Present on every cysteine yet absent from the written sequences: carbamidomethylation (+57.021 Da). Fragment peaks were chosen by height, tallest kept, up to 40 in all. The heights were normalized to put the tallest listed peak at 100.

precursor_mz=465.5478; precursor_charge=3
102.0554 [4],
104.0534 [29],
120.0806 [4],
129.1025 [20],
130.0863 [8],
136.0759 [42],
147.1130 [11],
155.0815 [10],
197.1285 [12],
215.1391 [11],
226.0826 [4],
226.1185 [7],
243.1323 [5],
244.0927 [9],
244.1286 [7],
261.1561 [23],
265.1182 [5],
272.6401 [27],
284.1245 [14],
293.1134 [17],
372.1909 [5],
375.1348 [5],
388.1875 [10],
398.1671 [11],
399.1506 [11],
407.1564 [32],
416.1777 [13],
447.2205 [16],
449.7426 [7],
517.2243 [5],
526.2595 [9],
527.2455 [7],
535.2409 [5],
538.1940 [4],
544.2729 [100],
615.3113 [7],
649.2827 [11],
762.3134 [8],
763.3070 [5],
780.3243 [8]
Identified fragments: 147.1130 (y1); 261.1561 (y2); 447.2205 (y4); 544.2729 (y5); 272.6401 (y5++); 615.3113 (y6); 243.1323 (b2); 535.2409 (b4); 649.2827 (b5); 780.3243 (b6); 129.1025 (y1-H2O); 130.0863 (y1-NH3); 244.1286 (y2-NH3); 372.1909 (y3-H2O); 526.2595 (y5-H2O); 527.2455 (y5-NH3); 388.1875 (b3-H2O); 762.3134 (b6-H2O); 102.0554 (a1); 215.1391 (a2); 155.0815 (internal PG); 226.0826 (internal EN-H2O); 226.1185 (internal APG); 244.0927 (internal EN); 265.1182 (internal YE-CO); 284.1245 (internal PGE); 293.1134 (internal YE); 375.1348 (internal ENM); 398.1671 (internal PGEN); 407.1564 (internal YEN); 538.1940 (internal YENM); 104.0534 (imm. M); 136.0759 (imm. Y)
Proposed peptide: EIYENMAPGENK
Assignment confidence: 99%
Modifications: none
Monoisotopic mass: 1393.6184 Da
Share of listed intensity explained: 90%
Source protein: 26S proteasome non-ATPase regulatory subunit 2 (PSMD2, Q13200)
Position in protein: 108-119
Organism: Homo sapiens
Residues the ladder does not order: E1-I2, Y3-E4, G9-E10

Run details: This sample is of Homo sapiens origin. Sample details: material: colorectal tissue, microdissected cells (FFPE); clinical group: cancer. Enzyme used for proteolysis: trypsin. Ions fragmented via HCD.